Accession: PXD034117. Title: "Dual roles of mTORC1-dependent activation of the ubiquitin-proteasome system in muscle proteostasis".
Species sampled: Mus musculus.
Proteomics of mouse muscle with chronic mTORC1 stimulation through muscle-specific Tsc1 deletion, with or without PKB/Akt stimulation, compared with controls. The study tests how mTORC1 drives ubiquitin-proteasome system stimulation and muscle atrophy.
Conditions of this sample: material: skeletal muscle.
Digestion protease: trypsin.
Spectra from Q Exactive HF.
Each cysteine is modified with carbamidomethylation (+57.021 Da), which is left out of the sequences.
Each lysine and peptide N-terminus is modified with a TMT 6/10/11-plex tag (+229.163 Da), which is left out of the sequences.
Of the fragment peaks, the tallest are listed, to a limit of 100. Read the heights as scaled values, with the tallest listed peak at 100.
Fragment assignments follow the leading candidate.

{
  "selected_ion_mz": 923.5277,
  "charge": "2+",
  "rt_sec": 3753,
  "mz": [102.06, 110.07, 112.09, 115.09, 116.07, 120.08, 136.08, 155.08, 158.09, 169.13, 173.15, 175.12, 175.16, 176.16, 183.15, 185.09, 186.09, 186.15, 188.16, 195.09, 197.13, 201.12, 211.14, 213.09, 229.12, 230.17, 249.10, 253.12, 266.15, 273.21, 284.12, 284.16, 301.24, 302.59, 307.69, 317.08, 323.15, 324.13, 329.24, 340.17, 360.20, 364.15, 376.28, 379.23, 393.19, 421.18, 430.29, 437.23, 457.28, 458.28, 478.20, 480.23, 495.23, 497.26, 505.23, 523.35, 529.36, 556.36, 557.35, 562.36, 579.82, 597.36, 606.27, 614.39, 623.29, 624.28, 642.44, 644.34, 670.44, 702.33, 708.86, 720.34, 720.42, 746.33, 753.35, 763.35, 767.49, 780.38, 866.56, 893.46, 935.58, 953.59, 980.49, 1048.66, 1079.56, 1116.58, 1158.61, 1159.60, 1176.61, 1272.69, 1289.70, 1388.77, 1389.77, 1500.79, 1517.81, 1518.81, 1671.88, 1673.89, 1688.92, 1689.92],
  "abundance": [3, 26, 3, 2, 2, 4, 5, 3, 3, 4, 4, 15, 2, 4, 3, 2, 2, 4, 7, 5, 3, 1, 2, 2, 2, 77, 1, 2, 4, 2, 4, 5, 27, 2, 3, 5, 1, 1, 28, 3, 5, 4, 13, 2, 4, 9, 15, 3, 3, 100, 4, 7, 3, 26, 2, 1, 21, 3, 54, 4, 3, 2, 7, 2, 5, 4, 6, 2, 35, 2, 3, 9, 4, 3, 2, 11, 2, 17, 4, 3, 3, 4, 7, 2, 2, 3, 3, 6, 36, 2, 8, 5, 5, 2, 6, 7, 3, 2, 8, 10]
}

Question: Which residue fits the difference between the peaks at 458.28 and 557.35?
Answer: The gap comes to 99.07. The residue that fits is valine (V), residue mass 99.07.

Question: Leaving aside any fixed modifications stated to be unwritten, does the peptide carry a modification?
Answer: No, nothing to report.

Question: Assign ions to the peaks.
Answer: 102.06 -> E immonium | 110.07 -> H immonium | 112.09 -> R-NH3 immonium | 155.08 -> internal PG | 158.09 -> y1-NH3 | 169.13 -> internal PV-CO | 175.12 -> y1 | 183.15 -> internal LP-CO | 186.09 -> internal GQ | 195.09 -> internal HG | 197.13 -> internal PV | 201.12 -> internal SL | 211.14 -> internal LP | 229.12 -> internal EV | 230.17 -> cleaved tag | 266.15 -> internal PVS-H2O | 284.12 -> internal PGE | 284.16 -> internal PVS | 301.24 -> a1 | 323.15 -> internal HGQ | 324.13 -> internal GEH | 329.24 -> b1 | 360.20 -> y3 | 421.18 -> internal PGEH | 430.29 -> a2 | 458.28 -> b2 | 478.20 -> internal PGEHG | 480.23 -> y4-NH3 | 497.26 -> y4 | 529.36 -> a3 | 557.35 -> b3 | 606.27 -> internal PGEHGQ | 642.44 -> a4 | 670.44 -> b4 | 763.35 -> y7-NH3 | 767.49 -> b5 | 780.38 -> y7 | 866.56 -> b6 | 893.46 -> y8 | 935.58 -> b7-H2O | 953.59 -> b7 | 980.49 -> y9 | 1048.66 -> b8-H2O | 1079.56 -> y10 | 1158.61 -> y11-H2O | 1159.60 -> y11-NH3 | 1176.61 -> y11 | 1289.70 -> y12 | 1388.77 -> y13 | 1389.77 -> y13 isotope | 1500.79 -> y14-NH3 | 1517.81 -> y14 | 1518.81 -> y14 isotope

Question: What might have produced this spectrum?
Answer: VEVLPVSLPGEHGQR (almost certain)

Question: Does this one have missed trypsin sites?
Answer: The peptide contains none.

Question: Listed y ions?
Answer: y1, y3, y4, y7, y8, y9, y10, y11, y12, y13 and y14.

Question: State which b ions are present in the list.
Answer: b1, b2, b3, b4, b5, b6 and b7.

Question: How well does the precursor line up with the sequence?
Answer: Using the theoretical m/z of 923.5228, one obtains an error of +5.3 ppm.